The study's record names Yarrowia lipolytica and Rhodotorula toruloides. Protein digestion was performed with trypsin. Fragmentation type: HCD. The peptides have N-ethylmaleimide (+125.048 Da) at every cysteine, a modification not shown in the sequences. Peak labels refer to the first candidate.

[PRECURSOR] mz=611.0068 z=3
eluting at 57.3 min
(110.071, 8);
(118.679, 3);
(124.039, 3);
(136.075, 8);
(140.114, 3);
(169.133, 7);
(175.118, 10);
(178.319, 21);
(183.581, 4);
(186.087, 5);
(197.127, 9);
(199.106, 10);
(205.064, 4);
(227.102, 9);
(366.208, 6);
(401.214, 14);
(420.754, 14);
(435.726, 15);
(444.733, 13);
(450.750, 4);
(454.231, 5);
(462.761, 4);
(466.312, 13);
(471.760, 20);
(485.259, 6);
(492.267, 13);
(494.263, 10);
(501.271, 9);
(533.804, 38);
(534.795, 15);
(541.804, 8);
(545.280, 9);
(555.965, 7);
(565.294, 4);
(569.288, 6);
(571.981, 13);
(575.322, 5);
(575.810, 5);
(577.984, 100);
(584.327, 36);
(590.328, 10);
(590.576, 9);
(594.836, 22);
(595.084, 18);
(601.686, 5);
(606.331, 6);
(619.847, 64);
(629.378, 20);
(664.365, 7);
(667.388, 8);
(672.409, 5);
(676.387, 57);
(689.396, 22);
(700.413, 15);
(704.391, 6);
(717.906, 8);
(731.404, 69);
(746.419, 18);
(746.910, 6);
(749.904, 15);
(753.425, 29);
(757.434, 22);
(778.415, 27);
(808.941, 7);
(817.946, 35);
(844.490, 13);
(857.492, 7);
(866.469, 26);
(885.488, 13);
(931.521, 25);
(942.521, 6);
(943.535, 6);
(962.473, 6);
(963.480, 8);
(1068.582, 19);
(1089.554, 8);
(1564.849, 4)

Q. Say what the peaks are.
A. y1 +R (175.12), y7 (731.40), y7++ (366.21), y8 +L (844.49), y9 +S (931.52), y10 +H (1068.58), y10++ (534.80), y11++ +V (584.33), y13++ +PL (689.40), y15++ +GA (753.43), y16++ +E (817.95), y17++ +P (866.47), y17+++ (577.98), b2 +VP (197.13), b5 +EGA (454.23), b7 +PL (664.37), b9++ +VH (450.75), b10++ +S (494.26), y11-H2O++ (575.32), y11-NH3++ (575.81), y16-H2O++ (808.94), b10-H2O++ (485.26), b11-H2O++ (541.80), b12-H2O++ (590.33), a2 (169.13), internal PEGAPL (565.29), imm H (110.07)

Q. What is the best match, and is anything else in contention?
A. VPEGAPLVHSLPATSSLR
Certainty: firm
Apparently also in the isolation window: RPVIYAGQGM(ox)LATPEGPELLRR (4+, m/z 610.83): b4 (466.31), b5 (629.38), b6 (700.41), b7 (757.43), b8 (885.49), b9 (942.52), b10 (1089.55)